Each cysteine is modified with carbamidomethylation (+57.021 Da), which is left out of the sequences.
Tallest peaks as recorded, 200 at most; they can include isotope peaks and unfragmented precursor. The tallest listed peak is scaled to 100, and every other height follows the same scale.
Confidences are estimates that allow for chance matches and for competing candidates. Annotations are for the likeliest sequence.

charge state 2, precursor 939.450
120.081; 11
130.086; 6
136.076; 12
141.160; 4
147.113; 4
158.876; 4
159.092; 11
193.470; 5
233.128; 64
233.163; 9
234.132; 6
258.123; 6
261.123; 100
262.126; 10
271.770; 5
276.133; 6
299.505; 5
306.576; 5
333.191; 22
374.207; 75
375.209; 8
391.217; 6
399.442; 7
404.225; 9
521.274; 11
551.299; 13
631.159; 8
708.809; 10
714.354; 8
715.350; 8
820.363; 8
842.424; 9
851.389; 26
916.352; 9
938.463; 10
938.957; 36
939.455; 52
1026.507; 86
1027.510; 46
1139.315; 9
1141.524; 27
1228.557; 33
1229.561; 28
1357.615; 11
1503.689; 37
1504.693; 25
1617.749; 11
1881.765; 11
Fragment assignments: 147.113 is y1, 333.191 is y2, 404.225 is y3, 551.299 is y4, 714.354 is y5, 842.424 is y7, 1026.507 is y9, 1141.524 is y10, 1228.557 is y11, 1503.689 is y13, 261.123 is b2, 374.207 is b3, 521.274 is b4, 851.389 is b7, 130.086 is y1-NH3, 233.128 is a2, 258.123 is int AW, 276.133 is int FQ, 120.081 is immonium F, 136.076 is immonium Y, 159.092 is immonium W, 234.132 is a2 iso1, 262.126 is b2 iso1, 375.209 is b3 iso1, 1027.510 is y9 iso1, 1229.561 is y11 iso1, 1504.693 is y13 iso1
Top hit: PYLFQSDPSGAYFAWK isolated at M+1
Confidence: 90%
Mods: none; Elemental formula: C92H121N19O24; Intensity explained: 75%; Bonds covered: 12 of 15; Order not fixed by the main ion series: P1-Y2, P8-S9, G10-A11

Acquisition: Species: Homo sapiens. Digestion enzyme: trypsin. The fragmentation method was HCD.